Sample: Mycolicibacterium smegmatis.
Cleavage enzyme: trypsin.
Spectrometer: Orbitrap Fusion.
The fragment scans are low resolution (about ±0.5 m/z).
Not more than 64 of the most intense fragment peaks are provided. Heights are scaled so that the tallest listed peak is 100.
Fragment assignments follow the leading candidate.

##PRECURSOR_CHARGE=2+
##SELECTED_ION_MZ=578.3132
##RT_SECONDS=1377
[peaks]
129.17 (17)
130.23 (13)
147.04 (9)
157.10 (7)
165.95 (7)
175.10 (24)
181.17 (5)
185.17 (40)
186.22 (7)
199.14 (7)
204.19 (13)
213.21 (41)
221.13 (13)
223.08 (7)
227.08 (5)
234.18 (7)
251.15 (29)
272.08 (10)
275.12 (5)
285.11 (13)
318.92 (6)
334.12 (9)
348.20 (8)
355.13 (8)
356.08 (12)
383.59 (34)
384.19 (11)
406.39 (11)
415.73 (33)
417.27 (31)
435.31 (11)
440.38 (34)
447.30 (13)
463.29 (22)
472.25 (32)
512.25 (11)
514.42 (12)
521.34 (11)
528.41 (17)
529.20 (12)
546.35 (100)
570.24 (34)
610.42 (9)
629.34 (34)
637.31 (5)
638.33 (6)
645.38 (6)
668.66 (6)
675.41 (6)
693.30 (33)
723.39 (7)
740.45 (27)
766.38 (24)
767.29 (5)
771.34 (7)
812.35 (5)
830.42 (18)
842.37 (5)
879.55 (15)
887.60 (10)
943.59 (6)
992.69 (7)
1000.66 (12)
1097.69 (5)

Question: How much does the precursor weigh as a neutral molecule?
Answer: (m/z − 1.00728) × 2 = 1154.612 Da.

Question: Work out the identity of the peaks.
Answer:
ion	m/z
y1 +K	147.04
y2 +G	204.19
y4 +GS	348.20
y6 +PT	546.35
y7 +M(+15.99)	693.30
y8 +H	830.42
y8^2	415.73
y9 +L	943.59
y9^2	472.25
b2 +VL	213.21
b4 +LH	463.29
b5 +M(+15.99)	610.42
y1-18	129.17
y7-18	675.41
y8-18	812.35
a2	185.17
a4	435.31
precursor-17^2	570.24

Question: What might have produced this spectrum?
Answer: VLLHM(+15.99)PTGSGK - confident

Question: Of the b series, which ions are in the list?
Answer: b2, b4 and b5.